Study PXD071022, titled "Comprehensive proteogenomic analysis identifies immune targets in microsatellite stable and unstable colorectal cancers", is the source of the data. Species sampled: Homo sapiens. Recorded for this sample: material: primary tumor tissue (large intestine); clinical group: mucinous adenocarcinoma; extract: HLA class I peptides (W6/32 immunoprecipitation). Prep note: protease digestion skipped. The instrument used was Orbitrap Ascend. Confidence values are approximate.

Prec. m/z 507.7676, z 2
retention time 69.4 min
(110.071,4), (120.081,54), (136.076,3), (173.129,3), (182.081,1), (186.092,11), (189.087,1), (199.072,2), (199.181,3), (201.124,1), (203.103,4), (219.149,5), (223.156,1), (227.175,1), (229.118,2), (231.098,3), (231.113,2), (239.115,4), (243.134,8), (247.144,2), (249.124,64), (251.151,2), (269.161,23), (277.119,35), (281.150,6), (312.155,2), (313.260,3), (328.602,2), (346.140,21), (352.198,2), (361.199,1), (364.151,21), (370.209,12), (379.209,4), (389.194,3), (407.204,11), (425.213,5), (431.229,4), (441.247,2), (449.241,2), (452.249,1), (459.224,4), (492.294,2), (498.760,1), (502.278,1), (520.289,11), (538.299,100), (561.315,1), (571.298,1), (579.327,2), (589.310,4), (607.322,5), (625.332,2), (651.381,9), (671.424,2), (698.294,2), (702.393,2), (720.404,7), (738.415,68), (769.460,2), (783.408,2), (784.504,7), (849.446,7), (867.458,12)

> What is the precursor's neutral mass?
It is 1013.521 Da, since (m/z − 1.00728) × 2 gives that value.

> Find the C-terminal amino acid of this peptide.
The residue is leucine or isoleucine (L/I).

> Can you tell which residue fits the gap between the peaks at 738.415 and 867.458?
The step is 129.043; glutamate (E) has residue mass 129.043 and matches it.

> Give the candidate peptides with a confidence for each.
1. FESLPATHI - very strong

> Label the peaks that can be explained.
110.071 -> H immonium, 120.081 -> F immonium, 173.129 -> int SL-CO, 201.124 -> int SL, 239.115 -> int TH, 249.124 -> a2, 251.151 -> y2-H2O, 269.161 -> y2, 277.119 -> b2, 346.140 -> b3-H2O, 352.198 -> y3-H2O, 364.151 -> b3, 370.209 -> y3, 407.204 -> int PATH, 441.247 -> y4, 459.224 -> b4-H2O, 498.760 -> p-H2O^2, 520.289 -> y5-H2O, 538.299 -> y5, 651.381 -> y6, 720.404 -> y7-H2O, 738.415 -> y7, 849.446 -> y8-H2O, 867.458 -> y8